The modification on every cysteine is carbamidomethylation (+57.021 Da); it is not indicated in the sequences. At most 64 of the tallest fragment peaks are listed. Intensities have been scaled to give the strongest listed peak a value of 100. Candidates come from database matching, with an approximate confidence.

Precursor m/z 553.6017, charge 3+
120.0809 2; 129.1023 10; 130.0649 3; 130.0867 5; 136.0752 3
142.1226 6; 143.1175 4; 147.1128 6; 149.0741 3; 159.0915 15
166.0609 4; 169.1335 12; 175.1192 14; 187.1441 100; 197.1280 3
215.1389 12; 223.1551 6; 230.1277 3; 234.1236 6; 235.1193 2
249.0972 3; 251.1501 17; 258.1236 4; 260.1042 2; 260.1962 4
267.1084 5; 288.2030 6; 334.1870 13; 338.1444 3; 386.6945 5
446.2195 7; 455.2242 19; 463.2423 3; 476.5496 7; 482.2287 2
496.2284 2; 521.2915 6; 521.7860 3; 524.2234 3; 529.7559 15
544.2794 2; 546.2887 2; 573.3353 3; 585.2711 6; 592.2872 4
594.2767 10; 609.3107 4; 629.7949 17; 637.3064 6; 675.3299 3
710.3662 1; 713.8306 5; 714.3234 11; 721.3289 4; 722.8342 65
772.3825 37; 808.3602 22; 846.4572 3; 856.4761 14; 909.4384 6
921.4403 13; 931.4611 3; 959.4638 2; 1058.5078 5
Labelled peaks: y1 175.1192; y3 463.2423; y4 592.2872; y5 721.3289; y6 808.3602; y7 921.4403; y8 1058.5078; y8 2+ 529.7559; y9 2+ 594.2767; y10 2+ 629.7949; y11 2+ 722.8342; y11 3+ 482.2287; b2 215.1389; y3-NH3 446.2195; y9-H2O 2+ 585.2711; y11-H2O 2+ 713.8306; y11-NH3 2+ 714.3234; b2-H2O 197.1280; a2 187.1441; int HL-CO 223.1551; int WA-CO 230.1277; int EH-H2O 249.0972; int HL 251.1501; int WA 258.1236; int EH 267.1084; int AEH 338.1444; int WAEH 524.2234; immonium W 159.0915
Candidate: TIWAEHLSEECKR
Certainty: 99%
PTMs: only the fixed ones
Formula: C71H111N21O23S
Monoisotopic mass: 1657.7882 Da
Precursor neutral mass: 1657.783 Da

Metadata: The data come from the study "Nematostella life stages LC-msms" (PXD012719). Taxonomy: Nematostella vectensis. The proteins had been digested by trypsin. The spectra come from Q Exactive, and fragmentation was by HCD.